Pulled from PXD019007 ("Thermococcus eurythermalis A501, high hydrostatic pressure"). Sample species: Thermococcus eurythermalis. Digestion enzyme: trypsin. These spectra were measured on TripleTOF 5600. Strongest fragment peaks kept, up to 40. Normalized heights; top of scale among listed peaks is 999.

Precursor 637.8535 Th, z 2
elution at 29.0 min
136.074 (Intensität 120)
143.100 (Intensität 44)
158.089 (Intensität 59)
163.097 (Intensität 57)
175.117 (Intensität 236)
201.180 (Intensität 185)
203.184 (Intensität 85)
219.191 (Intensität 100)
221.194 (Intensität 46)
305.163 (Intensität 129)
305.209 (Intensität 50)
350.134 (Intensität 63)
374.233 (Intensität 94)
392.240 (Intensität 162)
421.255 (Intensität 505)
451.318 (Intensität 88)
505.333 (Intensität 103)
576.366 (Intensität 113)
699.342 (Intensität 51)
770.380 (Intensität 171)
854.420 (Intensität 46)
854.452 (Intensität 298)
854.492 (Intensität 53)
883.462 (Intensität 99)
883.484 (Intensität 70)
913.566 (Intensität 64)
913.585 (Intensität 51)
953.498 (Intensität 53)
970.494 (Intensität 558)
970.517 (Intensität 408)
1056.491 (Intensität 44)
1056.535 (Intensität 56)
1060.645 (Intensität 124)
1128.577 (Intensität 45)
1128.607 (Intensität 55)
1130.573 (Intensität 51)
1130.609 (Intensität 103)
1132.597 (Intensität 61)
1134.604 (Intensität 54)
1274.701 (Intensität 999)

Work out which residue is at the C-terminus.
Arginine, R.

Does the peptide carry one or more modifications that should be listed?
Yes, this peptide has an iTRAQ 8-plex tag on the N-terminus.

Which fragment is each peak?
136.074 = immonium Y | 158.089 = y1-NH3 | 175.117 = y1 | 305.163 = y2-NH3 | 305.209 = cleaved tag | 350.134 = int(AYD) | 392.240 = b1 | 421.255 = y3 | 505.333 = b2 | 576.366 = b3 | 699.342 = y5 | 770.380 = y6 | 854.452 = b5 | 883.462 = y7 | 1274.701 = prec

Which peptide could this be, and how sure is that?
(itraq8)-SIAYDVFR
Confidence: 0.99

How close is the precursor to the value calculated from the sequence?
The calculated m/z is 637.8559, so the error is -3.8 ppm.

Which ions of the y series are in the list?
y1, y3, y5, y6 and y7.

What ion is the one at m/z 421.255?
Assignment for m/z 421.255: y3, i.e. the last 3 residues (VFR), charge 1+.